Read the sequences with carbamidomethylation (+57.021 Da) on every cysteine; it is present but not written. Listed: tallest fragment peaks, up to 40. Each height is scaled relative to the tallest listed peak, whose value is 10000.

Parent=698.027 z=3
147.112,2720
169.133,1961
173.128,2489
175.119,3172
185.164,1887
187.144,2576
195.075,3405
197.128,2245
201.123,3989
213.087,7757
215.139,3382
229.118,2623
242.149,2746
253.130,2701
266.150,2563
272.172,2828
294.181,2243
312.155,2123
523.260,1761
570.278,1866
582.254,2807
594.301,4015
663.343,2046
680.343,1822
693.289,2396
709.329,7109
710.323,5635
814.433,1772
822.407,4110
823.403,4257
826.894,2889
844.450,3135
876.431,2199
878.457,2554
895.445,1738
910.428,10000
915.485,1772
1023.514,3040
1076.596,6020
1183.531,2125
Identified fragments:
y8	910.428
y7	823.403
b2	215.139
y9	1023.514
y5	582.254
y1	147.112
a2	187.144
y6-NH3	693.289
b2-H2O	197.128
int. PVD	312.155
Top hit: LTLQPVDNSTISLQM[+31.9898]GTNK (very low, 35%)
Measured neutral mass: 2091.059 Da

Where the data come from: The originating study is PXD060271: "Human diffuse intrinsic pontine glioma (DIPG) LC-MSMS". Sample source (organism): Homo sapiens. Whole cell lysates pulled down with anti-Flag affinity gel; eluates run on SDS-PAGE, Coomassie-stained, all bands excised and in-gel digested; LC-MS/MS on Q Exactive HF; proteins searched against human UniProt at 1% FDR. The proteins had been digested by trypsin. The measurements used Q Exactive HF as the mass spectrometer and HCD for fragmentation.